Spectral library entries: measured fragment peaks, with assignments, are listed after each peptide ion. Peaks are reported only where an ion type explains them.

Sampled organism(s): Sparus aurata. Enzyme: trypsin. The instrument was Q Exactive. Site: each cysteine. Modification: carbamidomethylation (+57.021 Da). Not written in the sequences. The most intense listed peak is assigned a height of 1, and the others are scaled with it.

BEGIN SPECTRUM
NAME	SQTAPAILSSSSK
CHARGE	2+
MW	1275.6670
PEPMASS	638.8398
101.071:0.160 <imm Q>
129.102:0.253 <y1-H2O>
130.086:0.135 <y1-NH3>
147.112:0.230 <y1>
157.133:0.048 <int. AI-CO>
169.096:0.131 <int. AP>
173.128:0.272 <int. LS-CO>
185.128:0.044 <int. AI>
188.102:0.058 <a2>
199.070:0.147 <b2-NH3>
201.122:0.165 <int. LS>
216.097:1.000 <b2>
282.180:0.082 <int. PAI>
299.133:0.332 <b3-H2O>
317.144:0.169 <b3>
370.170:0.191 <b4-H2O>
408.207:0.052 <y4>
445.251:0.080 <y9^2>
495.239:0.125 <y5>
608.323:0.104 <y6>
630.318:0.047 <p-NH3^2>
721.404:0.091 <y7>
889.493:0.665 <y9>
960.529:0.124 <y10>
1061.576:0.205 <y11>
END SPECTRUM
Estimated confidence: high, 99%

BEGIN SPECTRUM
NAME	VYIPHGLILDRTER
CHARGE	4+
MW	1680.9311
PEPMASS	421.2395
136.075:1.000 <imm Y>
143.117:0.039 <int. GL-CO>
171.111:0.037 <int. GL>
175.118:0.259 <y1>
195.086:0.042 <int. HG>
207.123:0.071 <int. PH-CO>
235.117:0.242 <int. PH>
235.142:0.196 <a2>
249.158:0.365 <int. YI-CO>
263.137:0.047 <b2>
272.133:0.032 <int. DR>
277.153:0.042 <int. YI>
281.157:0.102 <y4^2>
403.892:0.629 <y10^3>
436.243:0.278 <y11^3>
451.753:0.043 <y7^2>
508.295:0.054 <y8^2>
536.806:0.611 <y9^2>
561.307:0.058 <y4>
596.822:0.053 <y10-NH3^2>
605.334:0.376 <y10^2>
610.326:0.077 <b5>
644.855:0.031 <y11-H2O^2>
645.351:0.054 <y11-NH3^2>
653.860:0.700 <y11^2>
659.303:0.034 <y5-NH3>
772.388:0.059 <y6-NH3>
1055.579:0.034 <y9-NH3>
END SPECTRUM
Estimated confidence: high, 99%

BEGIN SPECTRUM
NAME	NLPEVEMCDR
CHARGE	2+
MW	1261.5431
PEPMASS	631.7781
88.039:0.067 <imm D>
102.055:0.242 <imm E>
104.052:0.086 <imm M>
175.118:0.308 <y1>
200.138:1.000 <a2>
228.133:0.190 <b2>
326.168:0.103 <int. PEV>
509.205:0.061 <y8-H2O^2>
518.211:0.441 <y8^2>
581.213:0.153 <y4>
710.253:0.299 <y5>
809.321:0.519 <y6>
938.363:0.262 <y7>
1035.414:0.795 <y8>
END SPECTRUM
Estimated confidence: high, 99%

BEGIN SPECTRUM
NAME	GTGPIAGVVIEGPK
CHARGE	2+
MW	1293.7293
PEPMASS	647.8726
102.055:0.485 <imm E>
129.102:0.555 <y1-H2O>
130.086:0.321 <y1-NH3>
141.065:0.112 <b2-H2O>
147.112:0.593 <y1>
159.076:0.136 <b2>
198.086:0.103 <b3-H2O>
216.097:0.170 <b3>
226.154:0.087 <y2-H2O>
244.164:0.184 <y2>
268.164:0.163 <int. GPI>
301.186:0.307 <y3>
408.222:0.090 <b5-H2O>
430.227:0.155 <y4>
479.259:0.129 <b6-H2O>
540.324:0.094 <y11^2>
543.311:0.121 <y5>
642.383:0.160 <y6>
741.446:0.132 <y7>
798.468:1.000 <y8>
869.504:0.885 <y9>
982.587:0.163 <y10>
END SPECTRUM
Estimated confidence: high, 99%